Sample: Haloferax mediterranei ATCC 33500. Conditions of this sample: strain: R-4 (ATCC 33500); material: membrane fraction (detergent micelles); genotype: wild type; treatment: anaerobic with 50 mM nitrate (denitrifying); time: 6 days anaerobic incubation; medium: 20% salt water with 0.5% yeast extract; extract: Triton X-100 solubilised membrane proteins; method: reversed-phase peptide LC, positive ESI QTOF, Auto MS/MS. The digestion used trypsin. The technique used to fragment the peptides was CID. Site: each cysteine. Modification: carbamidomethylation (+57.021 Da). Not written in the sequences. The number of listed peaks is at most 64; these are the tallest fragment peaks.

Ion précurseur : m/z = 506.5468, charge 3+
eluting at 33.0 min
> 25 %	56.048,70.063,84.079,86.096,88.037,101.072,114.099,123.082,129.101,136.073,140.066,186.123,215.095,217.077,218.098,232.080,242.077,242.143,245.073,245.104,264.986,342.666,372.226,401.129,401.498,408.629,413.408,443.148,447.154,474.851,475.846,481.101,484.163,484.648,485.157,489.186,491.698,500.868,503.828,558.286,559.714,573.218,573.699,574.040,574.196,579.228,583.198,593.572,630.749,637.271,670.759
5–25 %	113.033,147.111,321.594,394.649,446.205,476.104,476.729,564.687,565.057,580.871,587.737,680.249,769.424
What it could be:
#1 DEVGFETGSGEPQK and a potassium ion in place of a proton (+37.956 Da), position not fixed by the fragments: 0.40
Precursor neutral mass: 1516.619 Da
Fragment matches:
147.111 → y1
372.226 → y3
558.286 → y5
587.737 → y11++
637.271 → y12++
245.073 → b2
129.101 → y1-H2O
342.666 → y7-H2O++
579.228 → y11-NH3++
88.037 → a1
217.077 → a2
500.868 → precursor-NH3+++
70.063 → imm. P
84.079 → imm. K-NH3